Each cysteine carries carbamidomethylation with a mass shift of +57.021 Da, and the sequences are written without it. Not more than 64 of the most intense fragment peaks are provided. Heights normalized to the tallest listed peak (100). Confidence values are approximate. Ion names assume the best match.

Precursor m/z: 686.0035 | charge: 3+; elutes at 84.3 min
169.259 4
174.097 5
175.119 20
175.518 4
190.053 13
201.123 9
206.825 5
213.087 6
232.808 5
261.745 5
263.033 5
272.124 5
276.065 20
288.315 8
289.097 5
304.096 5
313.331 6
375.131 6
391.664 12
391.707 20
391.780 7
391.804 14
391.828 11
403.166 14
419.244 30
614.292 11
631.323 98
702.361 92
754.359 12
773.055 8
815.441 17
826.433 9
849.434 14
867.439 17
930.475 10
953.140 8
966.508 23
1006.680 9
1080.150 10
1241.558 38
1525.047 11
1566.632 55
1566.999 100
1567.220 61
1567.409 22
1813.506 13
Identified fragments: y5 631.323, y6 702.361, b10 1241.558, y3 419.244, b8 966.508, internal CD 276.065, y1 175.119, y7 815.441, b7 867.439, b7-18 849.434, b3 403.166, b1 190.053, b6 754.359, y5-17 614.292, y8 930.475, internal PD 213.087, internal VCD 375.131, b2 304.096
Proposed peptide: (ac)-M(ox)NVLHTIVCDIAPDMLR - 0.99
Elemental formula: C87H146N24O27S3 | Calculated mass: 2054.9951 Da | Taxon: Schistosoma mansoni | Neutral mass: 2054.989 Da | Order taken from the database: L4-T6, P13-D14, M15-L16

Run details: Source organism: Schistosoma mansoni. Adult worms perfused from mice at 45 days, fixed in RNAlater, microdissected; sonicated, RapiGest denaturation, reduction/alkylation, trypsin digestion; nano-LC-MS/MS DDA on Q Exactive HF, Orbitrap Fusion (CID/HCD) or Q Exactive (geLC). Sample conditions: material: esophageal fragment; time: adult, 45 days after mouse infection. Proteins were cut into peptides with trypsin.